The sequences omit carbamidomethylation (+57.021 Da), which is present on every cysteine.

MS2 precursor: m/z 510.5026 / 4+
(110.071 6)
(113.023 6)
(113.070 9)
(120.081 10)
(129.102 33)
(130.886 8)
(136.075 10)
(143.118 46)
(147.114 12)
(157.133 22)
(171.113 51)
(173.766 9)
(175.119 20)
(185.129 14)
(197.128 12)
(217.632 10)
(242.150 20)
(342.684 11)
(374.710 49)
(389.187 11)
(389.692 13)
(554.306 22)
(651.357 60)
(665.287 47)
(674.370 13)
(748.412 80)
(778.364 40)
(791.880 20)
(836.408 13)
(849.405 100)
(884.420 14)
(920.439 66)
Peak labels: 175.119 y1 +R; 554.306 y4 +EHL; 651.357 y5 +P; 748.412 y6 +P; 374.710 y6²⁺; 791.880 y13²⁺; 884.420 y15²⁺ +GQ; 171.113 b2 +LG; 143.118 a2; 110.071 H immonium
Top candidate: LGTGQDTTKEEMPPEHLR
Probability correct: 0.90
Also possible: none in contention
Modifications: none
Mass error: +1.1 ppm
Share of listed intensity explained: 43%
Organism: Toxoplasma gondii

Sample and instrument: Taxonomy: Toxoplasma gondii ME49. Recorded for this sample: strain: ME49; extract: in-gel tryptic digest. Cleaved with trypsin. Which instrument? Orbitrap Eclipse.